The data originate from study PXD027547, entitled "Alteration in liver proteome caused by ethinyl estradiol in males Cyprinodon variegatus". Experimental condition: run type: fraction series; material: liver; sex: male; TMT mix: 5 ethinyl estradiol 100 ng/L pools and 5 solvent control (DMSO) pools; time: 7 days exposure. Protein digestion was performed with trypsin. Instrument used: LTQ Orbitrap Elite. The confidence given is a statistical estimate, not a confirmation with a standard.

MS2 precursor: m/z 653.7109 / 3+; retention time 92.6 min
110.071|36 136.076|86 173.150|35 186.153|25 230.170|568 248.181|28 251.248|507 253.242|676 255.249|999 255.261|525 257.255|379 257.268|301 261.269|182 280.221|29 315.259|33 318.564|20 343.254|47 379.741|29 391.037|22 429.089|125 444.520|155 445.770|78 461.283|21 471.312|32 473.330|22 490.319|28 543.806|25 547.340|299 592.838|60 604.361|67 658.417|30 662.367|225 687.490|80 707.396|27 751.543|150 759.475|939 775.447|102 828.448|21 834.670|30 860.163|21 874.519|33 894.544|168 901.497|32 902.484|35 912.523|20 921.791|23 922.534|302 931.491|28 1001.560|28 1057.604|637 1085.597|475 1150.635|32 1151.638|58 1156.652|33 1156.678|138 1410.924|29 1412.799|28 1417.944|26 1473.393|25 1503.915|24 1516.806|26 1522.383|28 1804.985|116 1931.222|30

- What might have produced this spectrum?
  {"(tmt)-K(tmt)GDYYVLN(deam)GNK(tmt)": "very high"}

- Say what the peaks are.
  imm. Y	136.08
cleaved tag	230.17
y2	490.32
y3	547.34
b6²⁺	592.84
y4	662.37
b3	759.48
y5	775.45
y6	874.52
a4	894.54
b4	922.53
a5	1057.60
b5	1085.60

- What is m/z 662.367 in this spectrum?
  It is y4 at m/z 662.367: the last 4 residues (NGNK), charge 1+.

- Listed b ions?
  b3, b4, b5 and b6.

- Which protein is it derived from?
  Isovaleryl-CoA dehydrogenase, mitochondrial (A0A3Q2E138), residues 187 to 197.